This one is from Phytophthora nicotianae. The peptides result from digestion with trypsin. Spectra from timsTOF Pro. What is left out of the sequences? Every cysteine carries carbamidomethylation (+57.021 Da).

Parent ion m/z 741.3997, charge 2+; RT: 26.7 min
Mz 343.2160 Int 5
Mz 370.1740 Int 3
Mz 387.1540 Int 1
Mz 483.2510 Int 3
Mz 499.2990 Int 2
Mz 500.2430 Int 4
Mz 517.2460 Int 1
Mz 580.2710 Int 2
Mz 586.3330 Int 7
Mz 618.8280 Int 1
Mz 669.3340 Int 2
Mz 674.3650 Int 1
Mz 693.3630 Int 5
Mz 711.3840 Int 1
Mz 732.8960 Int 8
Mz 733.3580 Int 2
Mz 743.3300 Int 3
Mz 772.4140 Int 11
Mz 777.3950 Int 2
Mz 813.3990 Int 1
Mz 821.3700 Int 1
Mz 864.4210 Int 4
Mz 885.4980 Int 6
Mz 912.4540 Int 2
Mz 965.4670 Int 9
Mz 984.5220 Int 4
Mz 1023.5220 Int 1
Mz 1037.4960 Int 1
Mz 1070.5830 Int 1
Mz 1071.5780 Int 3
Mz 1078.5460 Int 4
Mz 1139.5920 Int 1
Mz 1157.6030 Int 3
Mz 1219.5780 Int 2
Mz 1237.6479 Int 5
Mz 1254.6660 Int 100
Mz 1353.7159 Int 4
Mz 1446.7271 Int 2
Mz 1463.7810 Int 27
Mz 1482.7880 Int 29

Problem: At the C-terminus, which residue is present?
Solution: Arginine (R)

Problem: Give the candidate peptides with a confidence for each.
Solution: QVPSGQLWSGVPAR [confident]

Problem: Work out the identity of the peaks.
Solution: y5 499.2990; y6 586.3330; y7 772.4140; y8 885.4980; y10 1070.5830; y11 1157.6030; y12 1254.6660; y13 1353.7159; b11 1139.5920; y12-17 1237.6479; y12-18^2 618.8280; b6-17 580.2710; b7-17 693.3630; precursor-17^2 732.8960; int(PSGQ) 370.1740; int(PSGQLW) 669.3340